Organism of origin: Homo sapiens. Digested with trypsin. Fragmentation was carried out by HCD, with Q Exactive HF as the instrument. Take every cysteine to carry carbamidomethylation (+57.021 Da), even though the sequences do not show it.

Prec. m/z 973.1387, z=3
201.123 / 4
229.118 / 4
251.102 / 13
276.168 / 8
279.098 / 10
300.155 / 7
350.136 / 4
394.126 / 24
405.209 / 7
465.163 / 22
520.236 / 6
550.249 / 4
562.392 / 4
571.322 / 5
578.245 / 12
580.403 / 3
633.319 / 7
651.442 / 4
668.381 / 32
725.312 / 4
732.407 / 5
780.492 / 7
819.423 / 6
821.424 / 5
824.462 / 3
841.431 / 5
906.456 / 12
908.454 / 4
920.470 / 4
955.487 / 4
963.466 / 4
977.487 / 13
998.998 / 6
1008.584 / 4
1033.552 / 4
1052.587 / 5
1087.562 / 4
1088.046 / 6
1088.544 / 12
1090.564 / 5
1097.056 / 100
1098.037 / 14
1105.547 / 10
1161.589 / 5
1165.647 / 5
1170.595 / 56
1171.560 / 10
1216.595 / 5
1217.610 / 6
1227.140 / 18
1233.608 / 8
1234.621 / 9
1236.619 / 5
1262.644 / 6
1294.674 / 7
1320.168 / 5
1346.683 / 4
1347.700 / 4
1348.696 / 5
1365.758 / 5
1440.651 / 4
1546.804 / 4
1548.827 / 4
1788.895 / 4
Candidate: DYDALFPVAEDISLLQQASSVLDETR with a sodium ion in place of a proton (+21.982 Da) (unlocalised)
Assignment confidence: 90%
Peak annotations:
* 1097.056 = y20 2+
* 1170.595 = y21 2+
* 394.126 = b3
* 465.163 = b4
* 1227.140 = y22 2+
* 251.102 = a2
* 977.487 = y9
* 578.245 = b5
* 906.456 = y8
* 1088.544 = y20-NH3 2+
* 1105.547 = y10
* 279.098 = b2
* 1234.621 = y11 iso1
* 276.168 = y2
* 1233.608 = y11
* 405.209 = y3
* 300.155 = DAL internal
* 633.319 = y5
* 1262.644 = y23 2+
* 520.236 = y4
* 1088.046 = y20-H2O 2+
* 998.998 = y18 2+
* 819.423 = y7
* 1161.589 = y21-H2O 2+
* 1320.168 = y24 2+
* 1216.595 = y11-NH3
* 550.249 = a5
* 963.466 = y17 2+
* 725.312 = b6
* 201.123 = IS internal
* 1440.651 = b13-H2O
* 229.118 = LD internal
* 1346.683 = y12
* 350.136 = YDA internal
* 1546.804 = y14